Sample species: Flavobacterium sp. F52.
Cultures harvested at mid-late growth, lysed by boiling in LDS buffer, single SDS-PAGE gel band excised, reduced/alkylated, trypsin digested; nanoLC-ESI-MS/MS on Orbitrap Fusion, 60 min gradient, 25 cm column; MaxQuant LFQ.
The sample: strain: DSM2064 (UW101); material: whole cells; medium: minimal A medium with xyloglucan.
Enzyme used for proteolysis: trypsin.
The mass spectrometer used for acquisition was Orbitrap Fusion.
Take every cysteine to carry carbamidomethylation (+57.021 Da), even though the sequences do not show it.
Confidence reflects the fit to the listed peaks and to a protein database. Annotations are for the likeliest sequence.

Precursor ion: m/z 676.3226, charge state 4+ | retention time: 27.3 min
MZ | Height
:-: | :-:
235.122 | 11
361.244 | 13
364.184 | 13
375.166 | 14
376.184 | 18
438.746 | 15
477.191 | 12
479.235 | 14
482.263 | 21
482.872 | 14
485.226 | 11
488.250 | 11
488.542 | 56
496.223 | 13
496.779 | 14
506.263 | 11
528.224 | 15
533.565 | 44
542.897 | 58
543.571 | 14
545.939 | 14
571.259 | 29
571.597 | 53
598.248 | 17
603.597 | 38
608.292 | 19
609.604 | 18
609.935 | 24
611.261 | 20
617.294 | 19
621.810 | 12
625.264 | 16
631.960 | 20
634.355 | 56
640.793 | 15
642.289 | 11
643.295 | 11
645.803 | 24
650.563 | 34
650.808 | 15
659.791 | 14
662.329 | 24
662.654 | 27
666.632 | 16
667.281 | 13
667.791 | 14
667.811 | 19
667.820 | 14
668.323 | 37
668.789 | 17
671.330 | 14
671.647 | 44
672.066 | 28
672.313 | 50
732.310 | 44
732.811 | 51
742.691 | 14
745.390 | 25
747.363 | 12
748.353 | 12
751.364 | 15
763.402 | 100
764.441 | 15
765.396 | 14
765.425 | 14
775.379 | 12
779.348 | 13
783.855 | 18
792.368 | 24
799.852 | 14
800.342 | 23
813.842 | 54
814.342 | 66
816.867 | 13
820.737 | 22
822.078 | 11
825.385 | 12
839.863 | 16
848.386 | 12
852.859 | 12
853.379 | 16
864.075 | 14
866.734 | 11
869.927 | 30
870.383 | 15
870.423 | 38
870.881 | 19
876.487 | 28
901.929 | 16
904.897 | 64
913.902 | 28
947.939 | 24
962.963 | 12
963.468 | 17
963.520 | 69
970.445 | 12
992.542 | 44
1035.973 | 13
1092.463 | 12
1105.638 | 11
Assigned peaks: 634.355 is y5; 763.402 is y6; 876.487 is y7; 438.746 is y7^2; 963.520 is y8; 482.263 is y8^2; 820.737 is y21^3; 479.235 is b4; 642.289 is b5; 779.348 is b6; 732.310 is b13^2; 488.542 is b13^3; 813.842 is b14^2; 542.897 is b14^3; 870.383 is b15^2; 913.902 is b16^2; 609.604 is b16^3; 970.445 is b17^2; 745.390 is y6-H2O; 625.264 is b5-NH3; 904.897 is b16-H2O^2; 751.364 is a6; 672.066 is parent-NH3^4; 364.184 is internal YIS; 375.166 is internal MDK; 488.250 is internal MDKL; 609.935 is b16^3 iso1; 672.313 is parent-NH3^4 iso1; 732.811 is b13^2 iso1; 814.342 is b14^2 iso1; 870.881 is b15^2 iso1
Best match: NQHVYHGGNFHGDYISLEMDKLK
Assignment confidence: probable
Elemental formula: C120H176N34O36S
Mass error: -3.5 ppm
Intensity explained: 44%
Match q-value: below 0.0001
Precursor neutral mass: 2701.261 Da